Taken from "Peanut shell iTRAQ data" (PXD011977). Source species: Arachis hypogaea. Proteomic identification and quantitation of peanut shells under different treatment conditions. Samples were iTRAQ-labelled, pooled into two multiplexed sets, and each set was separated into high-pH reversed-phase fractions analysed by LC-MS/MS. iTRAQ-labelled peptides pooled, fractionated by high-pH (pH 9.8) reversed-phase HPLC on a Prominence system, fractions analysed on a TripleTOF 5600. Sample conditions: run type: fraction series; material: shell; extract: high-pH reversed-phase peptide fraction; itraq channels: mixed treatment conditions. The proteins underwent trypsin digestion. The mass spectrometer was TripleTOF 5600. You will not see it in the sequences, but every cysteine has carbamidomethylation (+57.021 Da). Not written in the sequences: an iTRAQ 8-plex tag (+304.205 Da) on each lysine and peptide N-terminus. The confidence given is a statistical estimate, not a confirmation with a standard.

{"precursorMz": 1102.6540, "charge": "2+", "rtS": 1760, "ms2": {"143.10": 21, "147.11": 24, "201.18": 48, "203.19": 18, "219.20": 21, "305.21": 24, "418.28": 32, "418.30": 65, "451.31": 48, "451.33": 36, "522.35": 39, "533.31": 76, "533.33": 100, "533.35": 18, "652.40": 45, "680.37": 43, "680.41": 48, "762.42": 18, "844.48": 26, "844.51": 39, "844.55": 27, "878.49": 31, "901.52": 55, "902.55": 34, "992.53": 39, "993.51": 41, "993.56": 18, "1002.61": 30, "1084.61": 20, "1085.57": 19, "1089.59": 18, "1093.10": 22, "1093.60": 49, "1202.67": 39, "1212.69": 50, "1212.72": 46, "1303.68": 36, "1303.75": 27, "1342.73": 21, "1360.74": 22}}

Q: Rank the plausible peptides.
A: LDFPTNPITGPPQAK, very high

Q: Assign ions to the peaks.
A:
522.35,y2 +AK
844.51,y5 +PPQ
1212.72,y9
418.30,b1 +L
533.33,b2 +D
878.49,b5 +FPT
992.53,b6 +N
1089.59,b7 +P
1202.67,b8 +I
1360.74,b10 +TG
1342.73,b10-H2O
652.40,a3
305.21,tag ion

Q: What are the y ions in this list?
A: y2, y5 and y9.

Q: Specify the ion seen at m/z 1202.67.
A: The peak at m/z 1202.67 comes from b8, that is, the first 8 residues (LDFPTNPI), charge 1+.

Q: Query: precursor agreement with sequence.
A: Expected m/z 1102.6304; deviation +21.4 ppm.

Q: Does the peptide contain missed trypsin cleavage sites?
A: No site was missed.